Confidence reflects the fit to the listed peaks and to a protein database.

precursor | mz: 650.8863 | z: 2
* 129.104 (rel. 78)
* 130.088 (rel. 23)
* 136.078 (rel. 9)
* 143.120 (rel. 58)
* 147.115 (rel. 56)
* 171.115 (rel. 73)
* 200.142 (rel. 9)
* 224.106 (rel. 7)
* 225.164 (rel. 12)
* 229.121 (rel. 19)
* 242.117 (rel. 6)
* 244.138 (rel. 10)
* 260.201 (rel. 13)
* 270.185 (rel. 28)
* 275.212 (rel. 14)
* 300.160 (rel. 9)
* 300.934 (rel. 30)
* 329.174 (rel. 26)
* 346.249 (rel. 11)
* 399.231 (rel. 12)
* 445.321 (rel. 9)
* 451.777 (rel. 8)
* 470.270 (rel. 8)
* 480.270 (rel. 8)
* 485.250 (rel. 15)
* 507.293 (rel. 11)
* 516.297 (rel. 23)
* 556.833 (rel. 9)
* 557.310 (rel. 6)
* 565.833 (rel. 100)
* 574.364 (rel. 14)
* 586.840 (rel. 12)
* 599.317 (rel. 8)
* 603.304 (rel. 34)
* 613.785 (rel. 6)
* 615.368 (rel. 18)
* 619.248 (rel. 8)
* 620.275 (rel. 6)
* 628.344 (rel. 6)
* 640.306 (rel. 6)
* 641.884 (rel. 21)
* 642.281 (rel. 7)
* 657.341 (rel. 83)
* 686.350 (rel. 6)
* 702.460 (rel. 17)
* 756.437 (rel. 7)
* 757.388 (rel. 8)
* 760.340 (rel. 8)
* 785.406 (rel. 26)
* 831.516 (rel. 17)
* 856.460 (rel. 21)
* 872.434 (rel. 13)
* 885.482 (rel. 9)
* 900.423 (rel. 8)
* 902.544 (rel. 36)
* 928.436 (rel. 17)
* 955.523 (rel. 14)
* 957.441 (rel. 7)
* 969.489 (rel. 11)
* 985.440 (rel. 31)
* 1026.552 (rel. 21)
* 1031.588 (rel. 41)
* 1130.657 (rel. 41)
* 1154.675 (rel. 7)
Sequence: AVVEAEKEVAKK
Posterior probability: 99%
PTMs: none
Formula: C57H101N15O19
Monoisotopic mass: 1299.7398 Da
Precursor error: +14.0 ppm
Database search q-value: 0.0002
Observed mass: 1299.758 Da
Stretches of unproven order: none
Ions assigned: y1-H2O 129.104 | y1-NH3 130.088 | a2 143.120 | y1 147.115 | b2 171.115 | internal AK 200.142 | internal VE 229.121 | b3 270.185 | y2 275.212 | internal VEA 300.160 | y3 346.249 | b4 399.231 | y4 445.321 | y8 2+ 451.777 | b5 470.270 | y9-H2O 2+ 507.293 | y9 2+ 516.297 | y10-H2O 2+ 556.833 | y10 2+ 565.833 | y5 574.364 | b6 599.317 | y11 2+ 615.368 | prec-H2O 2+ 641.884 | y6 702.460 | b8 856.460 | y8 902.544 | b9 955.523 | b10 1026.552 | y9 1031.588 | y10 1130.657

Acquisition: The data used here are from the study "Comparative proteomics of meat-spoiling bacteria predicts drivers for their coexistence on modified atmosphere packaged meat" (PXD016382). Conditions of this sample: material: bacterial cells; medium: meat simulation medium; time: exponential growth phase. Protease: trypsin. MS instrument: Q Exactive HF-X | fragmentation: HCD.